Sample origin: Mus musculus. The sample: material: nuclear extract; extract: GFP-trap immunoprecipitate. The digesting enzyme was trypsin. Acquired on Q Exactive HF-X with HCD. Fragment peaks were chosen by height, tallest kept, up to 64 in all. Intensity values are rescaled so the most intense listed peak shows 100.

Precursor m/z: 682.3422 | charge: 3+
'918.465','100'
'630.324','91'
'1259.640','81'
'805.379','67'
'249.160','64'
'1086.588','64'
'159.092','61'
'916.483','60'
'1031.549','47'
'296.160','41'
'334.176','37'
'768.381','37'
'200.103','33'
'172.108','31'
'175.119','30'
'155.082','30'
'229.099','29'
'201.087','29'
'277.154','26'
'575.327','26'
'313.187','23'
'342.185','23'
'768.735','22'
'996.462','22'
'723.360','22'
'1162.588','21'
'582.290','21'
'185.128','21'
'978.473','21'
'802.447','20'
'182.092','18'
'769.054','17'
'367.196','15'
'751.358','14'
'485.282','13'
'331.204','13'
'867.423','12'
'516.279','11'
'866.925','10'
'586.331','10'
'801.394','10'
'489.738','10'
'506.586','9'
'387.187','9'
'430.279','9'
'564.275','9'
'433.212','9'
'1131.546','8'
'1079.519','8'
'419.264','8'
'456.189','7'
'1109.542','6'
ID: QAIAESWPMILDDSNARK
Certainty: 99%
Alternative assignments: nothing close
Mods: none | Chemical formula: C88H141N25O29S | Calculated monoisotopic mass: 2044.0048 Da | Mass error: -0.0 ppm | Intensity explained: 60% | Bonds covered: 9 of 17 | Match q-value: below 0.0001 | Protein match: L-threonine 3-dehydrogenase, mitochondrial (Tdh, Q8K3F7) | Measured neutral mass: 2044.005 Da
Marked peaks: {"159.09": "immonium W", "172.11": "a2", "182.09": "b2-H2O", "185.13": "internal AI", "200.10": "b2", "201.09": "internal AE", "229.10": "internal PM", "296.16": "b3-NH3", "313.19": "b3", "342.19": "internal PMI", "367.20": "b4-NH3", "516.28": "y9^2+", "575.33": "y5", "582.29": "b6-H2O", "630.32": "y11^2+", "723.36": "y12^2+", "805.38": "y7", "866.93": "y15^2+", "867.42": "y15^2+ 13C", "918.47": "y8", "996.46": "b9-H2O", "1031.55": "y9", "1109.54": "b10-H2O", "1162.59": "y10", "1259.64": "y11"}
Apparently also in the isolation window: YLGINSDGLVVGR [z=2] - y1 175.12, b2 277.15, b3 334.18, y4 430.28, y8 802.45, y9 916.48, y11 1086.59